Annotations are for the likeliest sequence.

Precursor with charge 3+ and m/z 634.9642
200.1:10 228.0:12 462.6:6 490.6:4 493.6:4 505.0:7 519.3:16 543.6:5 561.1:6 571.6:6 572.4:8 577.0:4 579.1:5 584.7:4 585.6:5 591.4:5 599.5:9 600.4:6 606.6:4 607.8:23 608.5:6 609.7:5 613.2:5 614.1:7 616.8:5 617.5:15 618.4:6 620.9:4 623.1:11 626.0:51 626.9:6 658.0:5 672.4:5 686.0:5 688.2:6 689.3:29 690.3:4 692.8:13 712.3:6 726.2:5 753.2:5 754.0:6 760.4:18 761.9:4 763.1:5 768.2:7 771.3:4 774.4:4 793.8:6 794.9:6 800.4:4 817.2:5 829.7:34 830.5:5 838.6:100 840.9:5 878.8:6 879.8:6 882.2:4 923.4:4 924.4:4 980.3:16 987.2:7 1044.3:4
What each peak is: 200.1 -> a2, 228.0 -> b2, 519.3 -> y4, 607.8 -> b10++, 617.5 -> b5, 618.4 -> b5 M+1, 689.3 -> y6, 690.3 -> y6 M+1, 692.8 -> b12++, 760.4 -> y7, 829.7 -> y14-H2O++ or y14-NH3++, 838.6 -> y14++, 923.4 -> y8, 980.3 -> b8
Leading candidate: NLPEYEAYYAGLNEEK
P(correct): 0.99
PTMs: none | Molecular formula: C86H123N19O30 | Calculated mass: 1901.8683 Da | Mass error: +1.3 ppm | Explained intensity: 49% | Measured neutral mass: 1901.871 Da

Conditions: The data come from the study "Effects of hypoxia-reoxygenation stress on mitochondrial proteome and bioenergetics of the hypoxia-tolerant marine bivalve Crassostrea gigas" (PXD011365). Organism: Magallana gigas. Conditions of this sample: material: gill mitochondria. Digestion: trypsin. Fragmentation mode: CID. The fragment scans are low resolution (about ±0.5 m/z).